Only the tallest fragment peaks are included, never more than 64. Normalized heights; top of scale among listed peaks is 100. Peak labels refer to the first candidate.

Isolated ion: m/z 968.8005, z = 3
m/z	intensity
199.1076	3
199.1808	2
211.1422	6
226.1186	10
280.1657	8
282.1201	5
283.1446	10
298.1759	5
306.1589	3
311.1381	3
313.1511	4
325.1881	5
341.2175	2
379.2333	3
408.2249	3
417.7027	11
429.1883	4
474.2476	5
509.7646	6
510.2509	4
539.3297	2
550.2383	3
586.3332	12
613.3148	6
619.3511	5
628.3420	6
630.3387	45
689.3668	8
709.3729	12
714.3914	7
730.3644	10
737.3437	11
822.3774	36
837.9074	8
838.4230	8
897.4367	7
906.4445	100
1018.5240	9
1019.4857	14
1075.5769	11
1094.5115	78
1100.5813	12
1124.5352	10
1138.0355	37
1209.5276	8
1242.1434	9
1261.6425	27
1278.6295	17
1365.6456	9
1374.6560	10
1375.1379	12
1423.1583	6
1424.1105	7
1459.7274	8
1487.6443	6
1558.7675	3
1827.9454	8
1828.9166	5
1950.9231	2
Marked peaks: 306.1589 y2; 630.3387 y5; 906.4445 y7; 1094.5115 y9; 1209.5276 y10; 1487.6443 y12; 822.3774 y13^2; 1374.6560 y23^2; 619.3511 b5; 1075.5769 b9; 1261.6425 b11; 709.3729 b12^2; 1138.0355 b19^2; 1365.6456 b23^2; 613.3148 y5-NH3; 897.4367 b15-NH3^2; 226.1186 int PQ; 325.1881 int PQV
Peptide candidates:
- RVTYVVLDEADRMFDMGFEPQVMR [fairly confident, 90%]
Modifications: none
Calculated mass: 2903.3768 Da
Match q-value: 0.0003
Precursor neutral mass: 2903.380 Da
Order not fixed by the main ion series: V2-V5, V6-E9, A10-D11, M13-F14, M16-G17, F18-E19, P20-V22

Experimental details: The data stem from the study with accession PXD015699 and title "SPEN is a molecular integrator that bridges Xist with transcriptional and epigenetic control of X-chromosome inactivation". The biological material was derived from Mus musculus. Conditions of this sample: material: nuclear extract; extract: GFP-trap immunoprecipitate. Proteins were subjected to digestion with trypsin. Run on Q Exactive HF-X, fragmented with HCD.